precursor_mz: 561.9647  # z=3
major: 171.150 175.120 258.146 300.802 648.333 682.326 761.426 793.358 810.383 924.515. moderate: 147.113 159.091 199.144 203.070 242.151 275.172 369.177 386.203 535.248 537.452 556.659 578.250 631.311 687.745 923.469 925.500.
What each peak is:
y1	147.113
QL internal	242.151
y2-NH3	258.146
y2	275.172
y3-H2O	386.203
y4	535.248
b5-NH3	631.311
b5	648.333
y5	682.326
b6	761.426
y6-NH3	793.358
y6	810.383
y7	923.469
Proposed peptide: KLYDQLLQFMEQK
How sure: 99%
Elemental formula: C77H122N18O22S | Theoretical neutral mass: 1682.8702 Da | Precursor error: +1.2 ppm | Matched intensity: 63% | Species: Rattus norvegicus | Measured neutral mass: 1682.872 Da | Residues whose order the peaks leave open: K1-Q5, M10-E11

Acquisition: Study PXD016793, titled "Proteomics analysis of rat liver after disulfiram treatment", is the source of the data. The sample was sourced from Rattus norvegicus. Recorded for this sample: strain: Sprague-Dawley; material: liver; treatment: none (standard diet alone); dose: 0 mg/kg body weight; medium: standard diet; time: 12 weeks. Proteins were subjected to digestion with trypsin. Precursors were fragmented using HCD; instrument: Q Exactive.